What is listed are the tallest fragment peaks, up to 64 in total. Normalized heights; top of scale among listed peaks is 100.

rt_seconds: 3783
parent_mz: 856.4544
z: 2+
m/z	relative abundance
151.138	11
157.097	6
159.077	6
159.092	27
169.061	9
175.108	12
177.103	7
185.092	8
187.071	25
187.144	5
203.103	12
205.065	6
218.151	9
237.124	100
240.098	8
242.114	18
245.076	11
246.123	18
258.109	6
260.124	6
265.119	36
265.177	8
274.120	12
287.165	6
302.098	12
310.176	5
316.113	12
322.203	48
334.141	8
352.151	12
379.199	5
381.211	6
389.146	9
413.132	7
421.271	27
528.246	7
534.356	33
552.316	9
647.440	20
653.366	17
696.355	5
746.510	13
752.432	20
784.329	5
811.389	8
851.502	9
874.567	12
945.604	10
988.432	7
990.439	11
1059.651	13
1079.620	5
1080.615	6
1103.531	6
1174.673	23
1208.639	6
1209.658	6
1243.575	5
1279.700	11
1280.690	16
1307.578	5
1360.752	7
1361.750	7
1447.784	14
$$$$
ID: TYSWDNAQVILVGNK[Label:2H(4)]
Estimated confidence: 0.50
Alternatives: TYSWDNAQVLLVGNK[Label:2H(4)], probability 0.50
Precursor neutral mass: 1710.894 Da
Interpreted peaks for the first candidate: y1 = 151.14 | y3 = 322.20 | y4 = 421.27 | y5 = 534.36 | y6 = 647.44 | y7 = 746.51 | y8 = 874.57 | y9 = 945.60 | y10 = 1059.65 | y11 = 1174.67 | y12 = 1360.75 | y13 = 1447.78 | b2 = 265.12 | b3 = 352.15 | b3-H2O = 334.14 | a2 = 237.12 | int VG = 157.10 | int SW-CO = 246.12 | int SW = 274.12 | int SWD = 389.15 | Imm-W = 159.09 | y12 M+1 = 1361.75

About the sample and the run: The sample was sourced from Homo sapiens. Sample conditions: strain: HAP1; material: cells; dose: 5 µM; time: 4 hours; extract: diGly (ubiquitin remnant) peptide enrichment. The enzyme used for digestion was trypsin. Instrument and fragmentation method: Q Exactive Plus, HCD.